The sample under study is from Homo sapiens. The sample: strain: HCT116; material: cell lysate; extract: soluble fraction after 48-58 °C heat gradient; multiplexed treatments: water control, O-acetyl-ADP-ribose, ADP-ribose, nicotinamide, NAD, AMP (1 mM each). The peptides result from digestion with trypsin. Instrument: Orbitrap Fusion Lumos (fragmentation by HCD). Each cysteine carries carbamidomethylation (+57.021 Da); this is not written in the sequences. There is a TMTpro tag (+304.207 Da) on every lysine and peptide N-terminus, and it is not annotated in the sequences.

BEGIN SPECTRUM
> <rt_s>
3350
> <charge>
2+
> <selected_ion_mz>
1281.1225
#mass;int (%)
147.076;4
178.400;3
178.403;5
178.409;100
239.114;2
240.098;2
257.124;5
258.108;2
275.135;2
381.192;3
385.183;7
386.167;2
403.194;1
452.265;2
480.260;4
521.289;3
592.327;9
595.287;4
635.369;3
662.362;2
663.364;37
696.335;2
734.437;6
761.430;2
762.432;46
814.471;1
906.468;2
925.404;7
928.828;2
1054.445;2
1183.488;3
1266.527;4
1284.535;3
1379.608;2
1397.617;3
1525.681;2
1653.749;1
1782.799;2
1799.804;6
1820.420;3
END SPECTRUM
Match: SEAAVPPWVDTNDEETIQQQ
Match probability: 0.90
PTMs: only the fixed ones | Formula: C104[13C]7H170N26[15N]2O41 | Mass error: +2.0 ppm | Explained intensity: 49% | Backbone bonds with an ion: 7 of 19 | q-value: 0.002 | Protein: Synapse-associated protein 1 (SYAP1, Q96A49) | Residues: 120-139 | Taxon: Homo sapiens | Precursor neutral mass: 2560.230 Da | Residues the ladder does not order: S1-E2, P6-I17
Ion assignments: 147.076 is y1+, 257.124 is y2-H2O+, 258.108 is y2-NH3+, 275.135 is y2+, 381.192 is int PPW, 385.183 is y3-H2O+, 386.167 is y3-NH3+, 403.194 is y3+, 480.260 is int VPPW, 521.289 is b2+, 592.327 is b3+, 595.287 is int PPWVD, 635.369 is a4+, 663.364 is b4+, 696.335 is int PPWVDT, 734.437 is a5+, 762.432 is b5+, 1799.804 is y15+